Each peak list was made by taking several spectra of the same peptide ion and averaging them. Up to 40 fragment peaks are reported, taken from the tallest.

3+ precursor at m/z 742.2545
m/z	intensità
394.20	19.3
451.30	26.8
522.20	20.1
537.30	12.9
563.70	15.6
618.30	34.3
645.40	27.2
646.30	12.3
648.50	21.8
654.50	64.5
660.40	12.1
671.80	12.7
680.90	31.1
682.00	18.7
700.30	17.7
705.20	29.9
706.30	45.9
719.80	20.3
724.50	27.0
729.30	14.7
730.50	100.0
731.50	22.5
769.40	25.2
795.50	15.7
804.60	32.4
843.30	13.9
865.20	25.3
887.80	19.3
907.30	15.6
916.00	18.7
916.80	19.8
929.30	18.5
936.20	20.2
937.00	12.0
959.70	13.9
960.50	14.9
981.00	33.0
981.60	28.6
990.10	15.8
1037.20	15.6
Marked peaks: 394.20 (y3), 451.30 (y4), 522.20 (y5), 537.30 (y10++), 618.30 (b5), 645.40 (y12++), 680.90 (y13++), 705.20 (b6), 719.80 (b13-H2O++), 769.40 (y7), 804.60 (y15++), 843.30 (b15-H2O++), 865.20 (b7), 887.80 (b16++), 907.30 (b17-H2O++), 929.30 (y8), 936.20 (b8), 959.70 (b18++), 981.00 (y18-H2O++), 990.10 (y18++), 1037.20 (b9)
Candidate: MDPNC[Carbamidomethyl]SC[Carbamidomethyl]ATDGSC[Carbamidomethyl]SC[Carbamidomethyl]AGSC[Carbamidomethyl]K
Estimated probability: 0.99
Calculated mass: 2223.7418 Da
Intensity explained: 49%
From protein: Metallothionein-2 (Mt2, P04355)
Residues: 1-20
Protein's organism: Rattus norvegicus

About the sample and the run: The specimen is from Rattus norvegicus. MS/MS fragmentation: CID. Fragment masses are of low resolution, good to about 0.5 m/z.